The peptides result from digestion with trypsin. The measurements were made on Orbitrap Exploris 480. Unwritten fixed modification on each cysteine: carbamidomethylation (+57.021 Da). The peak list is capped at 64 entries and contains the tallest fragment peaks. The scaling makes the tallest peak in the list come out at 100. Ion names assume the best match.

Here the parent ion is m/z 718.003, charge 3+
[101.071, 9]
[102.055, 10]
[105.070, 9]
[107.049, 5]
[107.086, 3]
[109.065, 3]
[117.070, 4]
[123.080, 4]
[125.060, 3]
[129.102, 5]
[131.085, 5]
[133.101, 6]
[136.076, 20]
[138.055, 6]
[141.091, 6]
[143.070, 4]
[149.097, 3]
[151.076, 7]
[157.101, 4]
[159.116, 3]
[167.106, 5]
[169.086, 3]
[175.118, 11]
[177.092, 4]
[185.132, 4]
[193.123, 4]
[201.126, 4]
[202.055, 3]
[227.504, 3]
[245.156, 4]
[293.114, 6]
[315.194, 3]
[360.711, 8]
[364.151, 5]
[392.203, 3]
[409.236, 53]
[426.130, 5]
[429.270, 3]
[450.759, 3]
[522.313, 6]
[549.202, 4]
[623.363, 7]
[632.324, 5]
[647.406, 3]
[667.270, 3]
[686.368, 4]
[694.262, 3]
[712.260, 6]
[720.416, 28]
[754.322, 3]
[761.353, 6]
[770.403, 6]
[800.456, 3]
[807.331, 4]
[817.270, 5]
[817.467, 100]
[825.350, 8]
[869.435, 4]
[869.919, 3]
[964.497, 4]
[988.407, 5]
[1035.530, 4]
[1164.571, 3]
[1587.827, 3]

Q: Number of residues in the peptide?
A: It contains 18 residues.

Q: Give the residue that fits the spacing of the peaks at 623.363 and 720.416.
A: Delta = 97.053; match: proline (P) (residue mass 97.053).

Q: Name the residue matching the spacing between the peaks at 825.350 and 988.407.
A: Peak-to-peak difference 163.057; matches tyrosine (Y), residue mass 163.063.

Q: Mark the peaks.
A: y1 +R = 175.118, y3 +PH = 409.236, y4 +L = 522.313, y5 +T = 623.363, y6 +P = 720.416, y6 2+ = 360.711, y7 +P = 817.467, y8 +M[Oxidation] = 964.497, y9 +A = 1035.530, y10 +E = 1164.571, b5 = 549.202, b6 +Y = 712.260, b7 +L = 825.350, b8 +Y = 988.407, y3-NH3 = 392.203, y7-NH3 = 800.456, b6-H2O = 694.262, b7-H2O = 807.331, internal YE = 293.114, internal YEA = 364.151, internal DM[Oxidation]Y = 426.130, imm(Q) = 101.071, imm(E) = 102.055, imm(Y) = 136.076

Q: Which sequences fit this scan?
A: ASQDM[Oxidation]YLYEAM[Oxidation]PPTLPHR [highly likely, 90%]

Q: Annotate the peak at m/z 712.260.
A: m/z 712.260 is b6: the first 6 residues (ASQDMY), charge 1+.

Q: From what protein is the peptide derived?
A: Peroxisomal membrane protein PEX14 (PEX14, P53112), residues 75 to 92.

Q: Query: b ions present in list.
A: b5, b6, b7 and b8.